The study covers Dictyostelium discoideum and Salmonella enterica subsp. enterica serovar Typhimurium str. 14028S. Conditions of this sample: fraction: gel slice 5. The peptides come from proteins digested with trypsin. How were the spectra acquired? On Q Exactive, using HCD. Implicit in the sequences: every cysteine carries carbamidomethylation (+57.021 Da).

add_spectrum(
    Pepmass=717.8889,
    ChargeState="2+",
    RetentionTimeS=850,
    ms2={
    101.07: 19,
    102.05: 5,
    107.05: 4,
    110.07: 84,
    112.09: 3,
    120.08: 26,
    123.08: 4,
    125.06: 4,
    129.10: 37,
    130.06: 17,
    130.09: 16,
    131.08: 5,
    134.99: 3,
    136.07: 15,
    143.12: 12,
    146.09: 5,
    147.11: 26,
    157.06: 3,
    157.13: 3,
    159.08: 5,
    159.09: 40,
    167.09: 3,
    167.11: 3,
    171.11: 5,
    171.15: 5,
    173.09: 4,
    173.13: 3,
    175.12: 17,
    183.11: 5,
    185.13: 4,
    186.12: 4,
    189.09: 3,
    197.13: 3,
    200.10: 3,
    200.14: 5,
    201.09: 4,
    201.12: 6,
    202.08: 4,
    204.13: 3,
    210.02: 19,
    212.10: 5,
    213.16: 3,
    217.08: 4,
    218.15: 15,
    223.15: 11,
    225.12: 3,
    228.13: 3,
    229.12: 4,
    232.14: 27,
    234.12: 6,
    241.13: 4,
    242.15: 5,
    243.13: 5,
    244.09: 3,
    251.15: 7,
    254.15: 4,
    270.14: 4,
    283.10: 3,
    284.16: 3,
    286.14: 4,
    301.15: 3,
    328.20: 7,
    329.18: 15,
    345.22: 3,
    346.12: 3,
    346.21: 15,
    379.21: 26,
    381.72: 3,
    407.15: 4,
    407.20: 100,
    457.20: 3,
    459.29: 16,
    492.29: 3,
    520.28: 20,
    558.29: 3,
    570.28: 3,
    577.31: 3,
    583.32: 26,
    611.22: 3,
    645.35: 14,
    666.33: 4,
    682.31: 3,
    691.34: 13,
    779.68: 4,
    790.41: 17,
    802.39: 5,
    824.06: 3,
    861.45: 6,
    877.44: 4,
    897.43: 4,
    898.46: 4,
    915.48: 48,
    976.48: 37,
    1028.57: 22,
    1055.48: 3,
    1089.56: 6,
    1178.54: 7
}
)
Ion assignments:
147.11 → y1 +K
218.15 → y2 +A
346.21 → y3 +Q
459.29 → y4 +I
645.35 → y6 +AD
915.48 → y9 +GNV
1028.57 → y10 +I
583.32 → y11 2+ +H
157.06 → b1 +[+27.9949]-Q
270.14 → b2 +I
407.20 → b3 +H
520.28 → b4 +I
577.31 → b5 +G
790.41 → b7 +NV
861.45 → b8 +A
976.48 → b9 +D
1089.56 → b10 +I
129.10 → y1-H2O
130.09 → y1-NH3
200.14 → y2-H2O
201.12 → y2-NH3
328.20 → y3-H2O
329.18 → y3-NH3
898.46 → y9-NH3
242.15 → a2
379.21 → a3
492.29 → a4
143.12 → IG-CO internal
171.11 → IG internal
200.10 → QA internal
223.15 → IH-CO internal
229.12 → DI internal
251.15 → IH internal
286.14 → VAD internal
101.07 → immonium Q
110.07 → immonium H
Ranking:
1) [+27.9949]-QIHIGNVADIQAK [0.90]
Elemental formula: C62H103N19O20; Precursor mass error: +0.4 ppm; Matched intensity: 64%; Cleavages seen: 11 of 12; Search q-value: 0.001; Source protein: Glutamate dehydrogenase, mitochondrial (gluD, Q54KB7); Residues: 343-355